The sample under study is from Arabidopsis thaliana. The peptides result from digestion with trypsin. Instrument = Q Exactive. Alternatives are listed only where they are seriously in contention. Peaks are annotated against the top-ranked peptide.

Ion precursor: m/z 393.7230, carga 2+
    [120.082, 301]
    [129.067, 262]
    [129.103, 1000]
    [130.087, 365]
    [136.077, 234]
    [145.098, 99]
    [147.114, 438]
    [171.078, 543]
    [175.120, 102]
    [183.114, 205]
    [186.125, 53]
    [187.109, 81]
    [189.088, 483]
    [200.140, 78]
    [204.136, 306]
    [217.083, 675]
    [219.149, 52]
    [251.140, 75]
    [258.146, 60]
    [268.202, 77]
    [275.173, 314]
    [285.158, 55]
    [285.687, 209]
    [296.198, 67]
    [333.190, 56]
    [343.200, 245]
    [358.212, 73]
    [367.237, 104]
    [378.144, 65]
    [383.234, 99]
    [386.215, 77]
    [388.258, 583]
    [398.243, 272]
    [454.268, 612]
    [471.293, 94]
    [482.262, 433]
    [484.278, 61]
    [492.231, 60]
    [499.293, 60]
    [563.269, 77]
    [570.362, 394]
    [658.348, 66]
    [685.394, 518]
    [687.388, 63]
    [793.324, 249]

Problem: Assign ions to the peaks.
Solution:
| m/z | ion |
|---|---|
| 129.103 | y1-H2O |
| 130.087 | y1-NH3 |
| 147.114 | y1 |
| 189.088 | a2 |
| 217.083 | b2 |
| 258.146 | y2-NH3 |
| 275.173 | y2 |
| 285.687 | y5++ |
| 296.198 | int(VPV) |
| 383.234 | int(SVPV) |
| 454.268 | y4-NH3 |
| 471.293 | y4 |
| 570.362 | y5 |

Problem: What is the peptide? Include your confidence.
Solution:
* ESVPVQK, probability 0.90

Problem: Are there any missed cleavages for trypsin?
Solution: Count: 0.

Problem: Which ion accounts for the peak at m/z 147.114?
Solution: The identity of the m/z 147.114 peak is y1: the last residue (K), charge 1+.

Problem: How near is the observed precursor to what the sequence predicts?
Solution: Calculation gives m/z 393.7214, hence an error of +4.0 ppm.

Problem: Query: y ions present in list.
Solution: y1, y2, y4 and y5.